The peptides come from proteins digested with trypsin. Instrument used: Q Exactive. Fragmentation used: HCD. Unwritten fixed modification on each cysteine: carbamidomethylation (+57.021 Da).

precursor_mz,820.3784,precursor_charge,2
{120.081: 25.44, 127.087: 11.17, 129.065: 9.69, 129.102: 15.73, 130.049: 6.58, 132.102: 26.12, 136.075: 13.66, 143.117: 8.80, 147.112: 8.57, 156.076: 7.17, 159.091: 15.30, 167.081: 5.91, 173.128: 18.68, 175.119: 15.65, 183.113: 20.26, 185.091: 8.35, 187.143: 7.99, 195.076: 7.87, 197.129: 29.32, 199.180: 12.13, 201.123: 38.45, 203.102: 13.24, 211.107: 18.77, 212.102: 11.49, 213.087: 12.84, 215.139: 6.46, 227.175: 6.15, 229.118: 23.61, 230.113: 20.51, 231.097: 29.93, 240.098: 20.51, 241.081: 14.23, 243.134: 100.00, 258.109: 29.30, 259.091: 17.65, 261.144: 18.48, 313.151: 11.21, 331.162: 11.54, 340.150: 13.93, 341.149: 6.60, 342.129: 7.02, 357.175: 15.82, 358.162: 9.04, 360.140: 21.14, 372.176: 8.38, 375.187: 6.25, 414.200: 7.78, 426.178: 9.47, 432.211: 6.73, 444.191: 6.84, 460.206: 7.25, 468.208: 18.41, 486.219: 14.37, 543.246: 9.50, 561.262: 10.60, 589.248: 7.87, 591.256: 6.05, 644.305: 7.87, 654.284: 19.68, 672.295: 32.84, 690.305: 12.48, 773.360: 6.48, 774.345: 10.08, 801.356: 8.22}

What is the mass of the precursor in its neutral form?
First m/z − 1.00728, then × 2: 1638.742 Da.

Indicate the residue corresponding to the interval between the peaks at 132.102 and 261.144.
Delta = 129.042; match: glutamate (E) (residue mass 129.043).

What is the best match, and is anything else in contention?
1. EVEQWFTTQTEEL (confidence 99%)

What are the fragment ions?
imm(F)	120.08
y_1	132.10
imm(W)	159.09
internal TT-H2O	185.09
a_2	201.12
internal TT	203.10
b_2-H2O	211.11
internal TQ-H2O	212.10
internal TE-H2O	213.09
b_2	229.12
internal TQ	230.11
internal TE	231.10
internal EQ-H2O	240.10
internal EE-H2O	241.08
y_2-H2O	243.13
internal EQ	258.11
internal EE	259.09
y_2	261.14
internal TTQ-H2O	313.15
internal TTQ	331.16
b_3-H2O	340.15
internal TEE-H2O	342.13
internal VEQ	357.18
b_3	358.16
internal TEE	360.14
y_3-H2O	372.18
internal TTQT	432.21
internal TQTE	460.21
b_4-H2O	468.21
b_4	486.22
internal EQWF	591.26
a_5	644.31
b_5-H2O	654.28
b_5	672.30
b_6-H2O	801.36

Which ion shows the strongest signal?
You are looking at y_2-H2O at m/z 243.134, which corresponds to the last 2 residues (EL), charge 1+ after loss of water.

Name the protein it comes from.
Keratin, type I cuticular Ha1 (KRT31, Q15323), residues 242 to 254.